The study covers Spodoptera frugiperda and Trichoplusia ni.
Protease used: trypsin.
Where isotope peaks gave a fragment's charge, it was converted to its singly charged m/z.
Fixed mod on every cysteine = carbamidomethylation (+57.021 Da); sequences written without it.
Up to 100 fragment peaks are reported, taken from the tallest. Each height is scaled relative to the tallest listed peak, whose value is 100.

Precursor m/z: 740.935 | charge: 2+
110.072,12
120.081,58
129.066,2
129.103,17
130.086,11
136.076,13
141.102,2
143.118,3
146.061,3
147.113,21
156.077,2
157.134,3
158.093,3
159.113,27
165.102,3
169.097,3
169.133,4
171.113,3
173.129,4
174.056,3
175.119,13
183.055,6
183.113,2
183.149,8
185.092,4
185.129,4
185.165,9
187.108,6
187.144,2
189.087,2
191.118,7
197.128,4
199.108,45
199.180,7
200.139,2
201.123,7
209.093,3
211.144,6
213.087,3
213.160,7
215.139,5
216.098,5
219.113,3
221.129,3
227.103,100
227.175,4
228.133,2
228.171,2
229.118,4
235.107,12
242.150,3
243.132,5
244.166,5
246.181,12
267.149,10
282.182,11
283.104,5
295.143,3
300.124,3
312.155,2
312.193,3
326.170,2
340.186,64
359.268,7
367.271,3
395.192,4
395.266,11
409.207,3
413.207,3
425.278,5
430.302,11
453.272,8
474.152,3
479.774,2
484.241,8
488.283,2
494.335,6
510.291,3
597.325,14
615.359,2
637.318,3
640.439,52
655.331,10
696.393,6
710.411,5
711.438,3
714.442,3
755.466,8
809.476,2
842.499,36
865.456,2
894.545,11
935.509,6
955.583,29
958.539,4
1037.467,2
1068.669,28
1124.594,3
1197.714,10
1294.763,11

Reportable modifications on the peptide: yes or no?
No reportable modification.

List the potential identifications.
SVPELLSDPIALVK
How sure: 0.99

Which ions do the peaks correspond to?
{"340.186": "internal PEL", "640.439": "y(6)", "842.499": "y(8)", "955.583": "y(9)", "1068.669": "y(10)", "159.113": "a(2)", "147.113": "y(1)", "129.103": "y(1)-H2O", "246.181": "y(2)", "430.302": "y(4)", "1294.763": "y(12)", "282.182": "internal PIA", "130.086": "y(1)-NH3", "395.266": "internal PIAL", "1197.714": "y(11)", "655.331": "internal PELLSD", "755.466": "y(7)", "453.272": "internal PELL", "359.268": "y(3)", "187.108": "b(2)", "494.335": "internal PIALV", "395.192": "b(4)-H2O", "169.097": "b(2)-H2O", "413.207": "b(4)", "326.170": "internal VPE", "228.171": "y(2)-H2O"}

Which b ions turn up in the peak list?
b2 and b4.

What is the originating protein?
[histone H3]-dimethyl-L-lysine(36) demethylase (LOC118274635, A0A9R0DCL8, Spodoptera frugiperda), residues 394 to 407; number of other genes with the same peptide: 2.

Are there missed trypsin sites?
None.

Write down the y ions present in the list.
y1, y2, y3, y4, y6, y7, y8, y9, y10, y11 and y12.